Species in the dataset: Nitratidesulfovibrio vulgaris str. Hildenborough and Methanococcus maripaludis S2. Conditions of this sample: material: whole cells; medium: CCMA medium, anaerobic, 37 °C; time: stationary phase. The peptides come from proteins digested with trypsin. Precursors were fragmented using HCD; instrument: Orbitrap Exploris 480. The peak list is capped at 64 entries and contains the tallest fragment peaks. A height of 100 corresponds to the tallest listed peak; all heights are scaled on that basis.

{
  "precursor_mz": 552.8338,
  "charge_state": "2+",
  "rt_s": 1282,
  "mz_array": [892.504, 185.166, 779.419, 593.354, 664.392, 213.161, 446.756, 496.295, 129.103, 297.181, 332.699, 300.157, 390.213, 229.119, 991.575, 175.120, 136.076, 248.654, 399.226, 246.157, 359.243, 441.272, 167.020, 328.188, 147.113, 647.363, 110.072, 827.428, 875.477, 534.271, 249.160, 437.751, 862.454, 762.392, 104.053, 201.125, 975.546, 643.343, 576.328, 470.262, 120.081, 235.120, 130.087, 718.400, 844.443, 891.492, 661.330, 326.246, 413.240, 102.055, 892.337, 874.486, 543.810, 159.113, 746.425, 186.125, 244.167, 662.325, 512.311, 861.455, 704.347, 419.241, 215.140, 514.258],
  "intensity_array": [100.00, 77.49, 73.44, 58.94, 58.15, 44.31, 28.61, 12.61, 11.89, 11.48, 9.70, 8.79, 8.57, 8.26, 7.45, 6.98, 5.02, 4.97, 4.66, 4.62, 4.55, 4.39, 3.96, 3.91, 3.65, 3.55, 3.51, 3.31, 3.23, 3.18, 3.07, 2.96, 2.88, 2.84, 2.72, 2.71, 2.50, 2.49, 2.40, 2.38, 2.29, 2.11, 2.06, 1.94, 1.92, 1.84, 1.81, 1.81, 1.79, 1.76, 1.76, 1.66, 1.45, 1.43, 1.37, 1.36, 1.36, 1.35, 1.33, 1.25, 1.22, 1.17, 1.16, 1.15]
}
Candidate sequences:
  LVIDAPHIAR | secure, 99%
Mods: none; Formula: C50H85N15O13; Share of listed intensity explained: 86%; Cleavages seen: 8 of 9; Organism: Nitratidesulfovibrio vulgaris; Neutral mass: 1103.653 Da
Fragment assignments:
y1 +R: 175.120
y2 +A: 246.157
y3 +I: 359.243
y5 +PH: 593.354
y5^2+: 297.181
y6 +A: 664.392
y6^2+: 332.699
y7 +D: 779.419
y7^2+: 390.213
y8 +I: 892.504
y8^2+: 446.756
y9 +V: 991.575
b2 +LV: 213.161
b3 +I: 326.246
b4 +D: 441.272
b5 +A: 512.311
b7 +PH: 746.425
y5-NH3: 576.328
y6-NH3: 647.363
y7-NH3: 762.392
y8-H2O: 874.486
y8-NH3: 875.477
y8-H2O^2+: 437.751
a2: 185.166
ID-CO internal: 201.125
ID internal: 229.119
PH internal: 235.120
IDA internal: 300.157
VID internal: 328.188
VIDA internal: 399.226
APHI internal: 419.241
imm H: 110.072